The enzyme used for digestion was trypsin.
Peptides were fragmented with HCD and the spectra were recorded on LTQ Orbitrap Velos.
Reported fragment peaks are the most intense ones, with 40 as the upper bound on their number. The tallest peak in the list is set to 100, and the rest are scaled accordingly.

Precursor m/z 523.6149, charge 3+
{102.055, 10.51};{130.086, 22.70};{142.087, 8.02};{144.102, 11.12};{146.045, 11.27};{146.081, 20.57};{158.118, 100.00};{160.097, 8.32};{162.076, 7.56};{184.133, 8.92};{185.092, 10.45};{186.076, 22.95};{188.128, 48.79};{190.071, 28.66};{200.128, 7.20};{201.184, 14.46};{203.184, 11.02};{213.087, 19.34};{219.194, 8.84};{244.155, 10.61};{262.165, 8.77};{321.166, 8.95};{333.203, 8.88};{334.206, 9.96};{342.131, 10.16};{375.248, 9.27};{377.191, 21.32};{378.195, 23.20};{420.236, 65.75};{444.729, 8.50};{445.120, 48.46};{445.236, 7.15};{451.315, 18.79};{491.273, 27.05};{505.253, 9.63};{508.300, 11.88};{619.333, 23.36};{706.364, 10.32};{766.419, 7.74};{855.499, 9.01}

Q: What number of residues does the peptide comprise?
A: Number of residues: 9.

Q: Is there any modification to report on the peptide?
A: Yes: an iTRAQ 8-plex tag on the N-terminus and an iTRAQ 8-plex tag on K9.

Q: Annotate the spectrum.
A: y1 451.315, y4 766.419, b1 420.236, b2 491.273, b3 619.333, b4 706.364, internal-PDE 342.131, imm(E) 102.055

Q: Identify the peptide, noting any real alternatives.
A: (+304.21)-DAQSPDEAK(+304.21)
ID confidence: almost certain